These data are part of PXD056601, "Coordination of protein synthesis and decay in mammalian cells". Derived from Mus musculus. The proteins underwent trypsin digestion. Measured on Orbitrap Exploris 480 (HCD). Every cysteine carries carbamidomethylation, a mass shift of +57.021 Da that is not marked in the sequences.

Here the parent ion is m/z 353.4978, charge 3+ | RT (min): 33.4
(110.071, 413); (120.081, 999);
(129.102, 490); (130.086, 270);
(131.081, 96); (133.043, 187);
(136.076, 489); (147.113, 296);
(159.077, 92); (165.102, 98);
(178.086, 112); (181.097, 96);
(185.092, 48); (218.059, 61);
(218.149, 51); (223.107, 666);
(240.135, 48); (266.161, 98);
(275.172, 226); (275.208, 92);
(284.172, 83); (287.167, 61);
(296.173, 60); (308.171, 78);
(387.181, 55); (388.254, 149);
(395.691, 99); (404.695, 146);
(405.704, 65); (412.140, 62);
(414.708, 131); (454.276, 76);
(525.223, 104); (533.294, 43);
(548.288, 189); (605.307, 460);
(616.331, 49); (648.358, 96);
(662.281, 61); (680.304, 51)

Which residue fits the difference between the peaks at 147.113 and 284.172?
The interval measures 137.059 and matches histidine (H), residue mass 137.059.

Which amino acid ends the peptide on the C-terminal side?
Lysine [K].

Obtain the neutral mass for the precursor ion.
Evaluating 3 × (m/z − 1.00728) gives 1057.472 Da.

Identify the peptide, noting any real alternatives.
SYCGHGIHK (0.99)

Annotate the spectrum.
- 110.071: immonium H
- 129.102: y1-H2O
- 130.086: y1-NH3
- 133.043: immonium C(cam)
- 136.076: immonium Y
- 147.113: y1
- 223.107: a2
- 266.161: y2-H2O
- 284.172: y2
- 296.173: y5++
- 308.171: HGI internal
- 404.695: y7++
- 412.140: CGHG internal
- 454.276: y4
- 648.358: y6

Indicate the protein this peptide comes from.
Methionine aminopeptidase 1 (Metap1, Q8BP48), residues 290 to 298; number of other genes with the same peptide: 1.

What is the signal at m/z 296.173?
The signal at m/z 296.173 is annotated y5++: the last 5 residues (HGIHK), charge 2+.

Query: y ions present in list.
y1, y2, y4, y5, y6 and y7.